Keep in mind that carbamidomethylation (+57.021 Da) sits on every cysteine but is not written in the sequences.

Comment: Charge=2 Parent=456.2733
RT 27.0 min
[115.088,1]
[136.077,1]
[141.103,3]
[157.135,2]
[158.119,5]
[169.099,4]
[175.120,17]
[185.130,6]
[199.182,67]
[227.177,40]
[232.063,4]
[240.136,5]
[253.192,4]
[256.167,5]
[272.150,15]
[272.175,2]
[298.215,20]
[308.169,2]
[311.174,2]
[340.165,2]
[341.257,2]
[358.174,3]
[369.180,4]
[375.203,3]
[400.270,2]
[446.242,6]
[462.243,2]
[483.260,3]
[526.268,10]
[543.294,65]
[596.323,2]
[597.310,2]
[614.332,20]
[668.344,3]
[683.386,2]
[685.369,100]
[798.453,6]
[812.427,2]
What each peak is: internal AP-28 = 141.103, internal LA-28 = 157.135, internal AP = 169.099, y1 = 175.120, internal LA = 185.130, a2 = 199.182, b2 = 227.177, internal AAP = 240.136, internal LAA = 256.167, y5^2+ = 272.150, b3 = 298.215, internal AAPA = 311.174, y3-17 = 358.174, internal PAAE = 369.180, y3 = 375.203, y4 = 446.242, y5-17 = 526.268, y5 = 543.294, y6-18 = 596.323, y6-17 = 597.310, y6 = 614.332, y7-17 = 668.344, y7 = 685.369, y8 = 798.453
Best candidate: LLAAPAAER
Reliability: 99%
Precursor error: +9.2 ppm | Cleavages seen: 7 of 8 | Protein's organism: Homo sapiens | Measured neutral mass: 910.532 Da | Order not fixed by the main ion series: A7-E8

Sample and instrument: Species: Homo sapiens. The technique used to fragment the peptides was HCD.